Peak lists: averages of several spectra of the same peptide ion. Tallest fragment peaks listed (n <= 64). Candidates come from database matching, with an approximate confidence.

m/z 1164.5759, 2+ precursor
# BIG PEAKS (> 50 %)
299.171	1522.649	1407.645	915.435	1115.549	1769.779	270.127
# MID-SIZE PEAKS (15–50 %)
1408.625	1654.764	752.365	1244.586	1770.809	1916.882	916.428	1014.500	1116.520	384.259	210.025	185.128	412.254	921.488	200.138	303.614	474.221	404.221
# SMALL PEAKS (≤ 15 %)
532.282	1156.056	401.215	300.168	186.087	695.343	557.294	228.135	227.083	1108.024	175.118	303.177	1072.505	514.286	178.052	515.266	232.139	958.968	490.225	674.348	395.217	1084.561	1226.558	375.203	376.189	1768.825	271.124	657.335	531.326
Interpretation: IANLFDK[+4.0251]DYETVYGYQTAGR (prob. 99%)
Mods: a SILAC label on K7; Formula: C105H150[2H]4N26O34; Bonds covered: 19 of 19; Protein match: Vitamin B12 transporter BtuB (btuB, P06129); Residues: 585-604
Identified fragments: 175.118 = y1, 232.139 = y2, 303.177 = y3, 404.221 = y4, 532.282 = y5, 695.343 = y6, 752.365 = y7, 915.435 = y8, 1014.500 = y9, 1115.549 = y10, 1244.586 = y11, 1407.645 = y12, 1522.649 = y13, 1654.764 = y14, 1769.779 = y15, 1916.882 = y16, 958.968 = y16^2, 1072.505 = y18^2, 1108.024 = y19^2, 185.128 = b2, 299.171 = b3, 412.254 = b4, 674.348 = b6, 921.488 = b8, 1084.561 = b9, 515.266 = y5-NH3, 1226.558 = y11-H2O, 395.217 = b4-NH3, 657.335 = b6-NH3, 384.259 = a4, 1156.056 = precursor-NH3^2, 186.087 = AN internal, 200.138 = NL-CO internal, 228.135 = NL internal, 375.203 = NLF internal, 376.189 = LFD internal, 490.225 = NLFD internal, 916.428 = y8 13C, 1408.625 = y12 13C, 1770.809 = y15 13C

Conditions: organism=Escherichia coli. The experiment used HCD for fragmentation.